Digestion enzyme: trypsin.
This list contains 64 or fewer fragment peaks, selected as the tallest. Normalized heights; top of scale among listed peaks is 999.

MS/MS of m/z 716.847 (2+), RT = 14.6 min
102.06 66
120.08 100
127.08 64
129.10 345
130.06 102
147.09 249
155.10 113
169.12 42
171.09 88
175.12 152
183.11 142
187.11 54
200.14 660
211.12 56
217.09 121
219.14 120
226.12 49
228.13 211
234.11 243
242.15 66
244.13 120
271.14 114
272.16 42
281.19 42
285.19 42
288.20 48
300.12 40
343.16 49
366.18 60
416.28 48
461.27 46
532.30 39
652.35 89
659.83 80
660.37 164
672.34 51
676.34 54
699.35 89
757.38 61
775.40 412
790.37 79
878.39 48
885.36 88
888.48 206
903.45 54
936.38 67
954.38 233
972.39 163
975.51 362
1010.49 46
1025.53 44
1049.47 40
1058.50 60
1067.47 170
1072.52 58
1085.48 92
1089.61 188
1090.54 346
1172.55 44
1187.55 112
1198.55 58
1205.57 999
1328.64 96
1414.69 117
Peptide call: NLDDSIDDEKLR
Assignment confidence: 99%
Could also be: n/a
Bonds covered: 9 of 11 | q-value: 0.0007 | Observed mass: 1431.679 Da
Explained peaks:
  102.06 imm(E)
  175.12 y(1)
  200.14 a(2)
  228.13 b(2)
  288.20 y(2)
  343.16 b(3)
  659.83 y(11)++
  660.37 y(5)
  757.38 y(6)-H2O
  775.40 y(6)
  888.48 y(7)
  975.51 y(8)
  1072.52 y(9)-H2O
  1090.54 y(9)
  1187.55 y(10)-H2O
  1205.57 y(10)